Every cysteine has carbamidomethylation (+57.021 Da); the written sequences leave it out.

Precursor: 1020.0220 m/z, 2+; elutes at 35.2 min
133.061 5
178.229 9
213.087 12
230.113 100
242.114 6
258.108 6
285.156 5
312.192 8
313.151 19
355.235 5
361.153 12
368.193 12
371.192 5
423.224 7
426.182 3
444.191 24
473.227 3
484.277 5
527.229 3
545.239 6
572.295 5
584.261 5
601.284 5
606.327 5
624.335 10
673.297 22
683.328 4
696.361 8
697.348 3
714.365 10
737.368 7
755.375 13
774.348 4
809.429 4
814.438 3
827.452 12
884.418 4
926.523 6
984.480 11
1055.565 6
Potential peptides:
1. LLQETELVEPLTPSGAMPN: 99%
PTMs: none | Elemental formula: C89H147N21O31S | Monoisotopic mass: 2038.0293 Da | Error: +0.1 ppm | Cleavages seen: 11 of 18 | From protein: Receptor tyrosine-protein kinase erbB-2 (ERBB2, P04626) | Residues: 690-708 | Taxon: Homo sapiens | Precursor neutral mass: 2038.029 Da | Peptide ends: one end was not made by the enzyme | Residues whose order the peaks leave open: L1-Q3, T5-E6, P10-L11, P13-A16
Peak identities:
y(1) +N: 133.061
y(2) +P: 230.113
y(3) +M: 361.153
y(7): 673.297
y(8) +T: 774.348
y(10) +PL: 984.480
b(3) +LLQ: 355.235
b(4) +E: 484.277
b(6) +TE: 714.365
b(7) +L: 827.452
b(8) +V: 926.523
b(9) +E: 1055.565
y(2)-NH3: 213.087
b(6)-H2O: 696.361
b(6)-NH3: 697.348
b(7)-H2O: 809.429
int PSG: 242.114
int QE: 258.108
int PLT: 312.192
int PSGA: 313.151
int LQE: 371.192
int PSGAM: 444.191
int ETEL: 473.227

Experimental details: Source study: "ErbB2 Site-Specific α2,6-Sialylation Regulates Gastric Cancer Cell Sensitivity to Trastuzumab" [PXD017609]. The sample was prepared from Homo sapiens. Conditions of this sample: material: ErbB2 immunoprecipitate, gel band. Protease: trypsin. MS2 spectra: HCD, acquired on Orbitrap Fusion.